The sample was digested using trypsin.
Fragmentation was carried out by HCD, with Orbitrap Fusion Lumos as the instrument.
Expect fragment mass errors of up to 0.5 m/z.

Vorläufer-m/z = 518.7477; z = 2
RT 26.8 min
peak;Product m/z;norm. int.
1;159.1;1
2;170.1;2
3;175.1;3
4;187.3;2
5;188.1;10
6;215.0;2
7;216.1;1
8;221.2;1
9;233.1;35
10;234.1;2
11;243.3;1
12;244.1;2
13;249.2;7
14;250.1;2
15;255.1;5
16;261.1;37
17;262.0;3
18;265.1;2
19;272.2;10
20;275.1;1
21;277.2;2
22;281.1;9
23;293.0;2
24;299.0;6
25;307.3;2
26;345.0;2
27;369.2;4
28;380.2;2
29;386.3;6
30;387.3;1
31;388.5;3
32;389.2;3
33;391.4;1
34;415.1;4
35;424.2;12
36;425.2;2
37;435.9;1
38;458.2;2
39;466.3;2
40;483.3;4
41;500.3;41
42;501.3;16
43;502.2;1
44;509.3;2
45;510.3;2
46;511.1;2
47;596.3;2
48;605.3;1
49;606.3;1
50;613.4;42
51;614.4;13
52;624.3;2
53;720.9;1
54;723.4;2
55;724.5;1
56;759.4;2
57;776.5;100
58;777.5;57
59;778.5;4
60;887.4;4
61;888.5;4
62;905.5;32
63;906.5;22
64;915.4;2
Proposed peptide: MEYINNPR, 99%
Modified residues: none
Calculated monoisotopic mass: 1035.4808 Da
Error: +0.1 ppm
Bond coverage: 7 of 7
Stretches of unproven order: none
Peaks accounted for:
- y1+, 175.1
- y2+, 272.2
- y3+, 386.3
- y4+, 500.3
- y5+, 613.4
- y6+, 776.5
- y7+, 905.5
- b2+, 261.1
- b3+, 424.2
- y2-NH3+, 255.1
- y3-NH3+, 369.2
- y4-NH3+, 483.3
- y6-NH3+, 759.4
- y7-H2O+, 887.4
- b2-NH3+, 244.1
- a2+, 233.1
- a4+, 509.3
- y3+ iso1, 387.3
- b3+ iso1, 425.2
- y4+ iso1, 501.3
- y5+ iso1, 614.4
- y6+ iso1, 777.5
- y7+ iso1, 906.5